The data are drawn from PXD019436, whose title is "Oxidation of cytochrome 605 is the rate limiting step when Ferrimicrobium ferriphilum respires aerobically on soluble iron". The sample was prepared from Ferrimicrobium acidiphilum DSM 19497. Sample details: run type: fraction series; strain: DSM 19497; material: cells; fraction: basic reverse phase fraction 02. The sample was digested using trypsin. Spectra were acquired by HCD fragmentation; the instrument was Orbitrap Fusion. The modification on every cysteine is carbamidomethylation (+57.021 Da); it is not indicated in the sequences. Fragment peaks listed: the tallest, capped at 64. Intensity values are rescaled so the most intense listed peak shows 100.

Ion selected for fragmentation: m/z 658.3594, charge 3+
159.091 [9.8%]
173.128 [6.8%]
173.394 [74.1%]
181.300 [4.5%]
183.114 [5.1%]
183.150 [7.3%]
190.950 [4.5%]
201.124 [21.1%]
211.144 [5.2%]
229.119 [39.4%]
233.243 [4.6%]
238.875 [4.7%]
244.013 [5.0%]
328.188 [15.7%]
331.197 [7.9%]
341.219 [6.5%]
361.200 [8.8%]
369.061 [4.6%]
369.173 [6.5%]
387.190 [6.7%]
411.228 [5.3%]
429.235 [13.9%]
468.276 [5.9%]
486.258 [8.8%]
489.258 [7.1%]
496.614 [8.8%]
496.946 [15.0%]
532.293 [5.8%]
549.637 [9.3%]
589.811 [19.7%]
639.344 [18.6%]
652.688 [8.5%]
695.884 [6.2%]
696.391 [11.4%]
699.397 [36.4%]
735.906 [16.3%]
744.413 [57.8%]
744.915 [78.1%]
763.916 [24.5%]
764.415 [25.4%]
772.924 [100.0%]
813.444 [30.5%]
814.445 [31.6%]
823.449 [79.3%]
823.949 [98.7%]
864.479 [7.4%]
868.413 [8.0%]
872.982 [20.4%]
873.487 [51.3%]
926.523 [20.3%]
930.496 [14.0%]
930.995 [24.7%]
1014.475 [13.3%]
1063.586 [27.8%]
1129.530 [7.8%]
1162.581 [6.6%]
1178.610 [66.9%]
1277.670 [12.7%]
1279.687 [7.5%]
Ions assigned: 772.924 (y13²⁺), 823.949 (y14²⁺ isotope), 823.449 (y14²⁺), 744.915 (y12²⁺ isotope), 1178.610 (y9), 744.413 (y12²⁺), 229.119 (b2), 699.397 (y5), 814.445 (y14-H2O²⁺), 813.444 (y6), 1063.586 (y8), 764.415 (y13-NH3²⁺), 930.995 (y16²⁺ isotope), 201.124 (a2), 872.982 (y15²⁺), 926.523 (y7), 589.811 (y9²⁺), 639.344 (y10²⁺), 735.906 (y12-NH3²⁺), 328.188 (b3), 930.496 (y16²⁺), 429.235 (b4), 1277.670 (y10), 696.391 (b7), 159.091 (immonium W), 361.200 (y2), 486.258 (b5), 652.688 (parent-NH3³⁺), 183.150 (int. PL-CO), 489.258 (y3), 695.884 (y11²⁺), 532.293 (y8²⁺), 411.228 (b4-H2O), 211.144 (int. PL)
Suggested sequence: LDVTGPLVN(deam)HLNPLQWR
Conf.: high, 99%
PTMs: deamidation on N9; Molecular formula: C90H141N25O25; Calculated mass: 1972.0530 Da; Precursor mass error: +1.7 ppm; Bond coverage: 14 of 16; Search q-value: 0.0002; Species: Ferrimicrobium acidiphilum; Order not fixed by the main ion series: P13-L14, W16-R17